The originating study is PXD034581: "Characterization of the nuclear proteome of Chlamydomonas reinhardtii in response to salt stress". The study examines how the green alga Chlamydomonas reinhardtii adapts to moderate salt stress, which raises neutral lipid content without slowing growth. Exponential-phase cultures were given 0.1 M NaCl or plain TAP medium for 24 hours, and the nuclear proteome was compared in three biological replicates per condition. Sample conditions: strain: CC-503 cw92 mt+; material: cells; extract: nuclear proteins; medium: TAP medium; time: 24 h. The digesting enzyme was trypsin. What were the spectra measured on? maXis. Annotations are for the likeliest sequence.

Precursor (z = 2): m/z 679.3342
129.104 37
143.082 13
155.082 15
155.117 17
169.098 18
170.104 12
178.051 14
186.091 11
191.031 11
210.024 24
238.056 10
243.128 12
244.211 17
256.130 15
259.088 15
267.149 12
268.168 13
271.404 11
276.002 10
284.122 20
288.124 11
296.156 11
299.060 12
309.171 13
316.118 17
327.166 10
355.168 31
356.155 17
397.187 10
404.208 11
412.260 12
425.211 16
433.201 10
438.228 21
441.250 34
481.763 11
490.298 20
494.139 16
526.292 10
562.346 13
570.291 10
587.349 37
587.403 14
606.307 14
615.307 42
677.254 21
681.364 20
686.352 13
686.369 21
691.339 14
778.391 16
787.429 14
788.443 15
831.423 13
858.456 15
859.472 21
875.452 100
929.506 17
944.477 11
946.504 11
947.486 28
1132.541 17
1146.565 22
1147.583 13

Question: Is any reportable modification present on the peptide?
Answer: Nope.

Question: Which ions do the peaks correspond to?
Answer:
606.307,y(4)+
778.391,y(6)+
875.452,y(7)+
438.228,y(7)++
946.504,y(8)+
1132.541,y(10)+
615.307,y(11)++

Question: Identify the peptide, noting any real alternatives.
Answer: GAPGEAPATFHFR, confident, 99%